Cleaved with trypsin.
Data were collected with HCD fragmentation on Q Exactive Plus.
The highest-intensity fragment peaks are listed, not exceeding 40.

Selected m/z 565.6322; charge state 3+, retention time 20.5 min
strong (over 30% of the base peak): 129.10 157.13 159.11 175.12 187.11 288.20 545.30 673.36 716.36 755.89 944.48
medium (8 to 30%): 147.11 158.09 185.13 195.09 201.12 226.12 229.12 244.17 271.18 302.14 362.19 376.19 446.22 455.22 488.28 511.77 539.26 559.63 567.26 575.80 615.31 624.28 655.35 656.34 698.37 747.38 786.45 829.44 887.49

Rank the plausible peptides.
1) ALDKEGHGTIQGAELR | almost certain, 99%

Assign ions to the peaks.
| m/z | ion |
|---|---|
| 157.13 | a2 |
| 158.09 | y1-NH3 |
| 175.12 | y1 |
| 185.13 | b2 |
| 195.09 | int GH |
| 201.12 | int LD-CO |
| 229.12 | int LD |
| 271.18 | y2-NH3 |
| 288.20 | y2 |
| 376.19 | b7^2 |
| 446.22 | b9-H2O^2 |
| 455.22 | b9^2 |
| 488.28 | y4 |
| 511.77 | b10^2 |
| 545.30 | y5 |
| 559.63 | prec-H2O^3 |
| 575.80 | b11^2 |
| 655.35 | y6-H2O |
| 656.34 | y6-NH3 |
| 673.36 | y6 |
| 698.37 | y13^2 |
| 747.38 | y14-NH3^2 |
| 755.89 | y14^2 |
| 786.45 | y7 |
| 887.49 | y8 |

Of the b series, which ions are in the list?
b2, b7, b9, b10 and b11.

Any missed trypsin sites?
1; cleavage was missed after K4.